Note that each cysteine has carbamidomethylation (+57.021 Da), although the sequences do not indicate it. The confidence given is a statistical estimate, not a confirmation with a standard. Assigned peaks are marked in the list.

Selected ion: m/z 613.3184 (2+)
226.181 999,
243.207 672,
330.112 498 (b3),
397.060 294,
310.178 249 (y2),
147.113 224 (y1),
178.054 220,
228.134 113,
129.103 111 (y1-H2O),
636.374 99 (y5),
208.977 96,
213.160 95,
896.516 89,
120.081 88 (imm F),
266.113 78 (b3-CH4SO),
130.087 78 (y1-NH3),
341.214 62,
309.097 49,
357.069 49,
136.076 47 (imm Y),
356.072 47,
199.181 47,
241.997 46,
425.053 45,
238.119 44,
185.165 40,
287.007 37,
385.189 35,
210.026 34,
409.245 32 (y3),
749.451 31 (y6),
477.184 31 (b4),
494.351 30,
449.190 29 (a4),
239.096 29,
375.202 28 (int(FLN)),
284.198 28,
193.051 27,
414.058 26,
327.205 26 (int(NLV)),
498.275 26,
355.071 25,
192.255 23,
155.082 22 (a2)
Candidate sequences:
1. (-17.03)-QAM(+15.99)FLNLVYK - 0.99
Elemental formula: C58H88N12O15S | Share of listed intensity explained: 33% | Cleavages seen: 6 of 9 | Observed mass: 1224.622 Da

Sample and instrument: The origin of the sample is Homo sapiens. Sample conditions: strain: HEK293T; material: cell lysate; genotype: transient expression of GFP; treatment: GFP bait (control); medium: DMEM with 10% fetal bovine serum; extract: GFP-Trap pulldown. For digestion, trypsin was used. The spectra come from Orbitrap Fusion Lumos, and fragmentation was by HCD.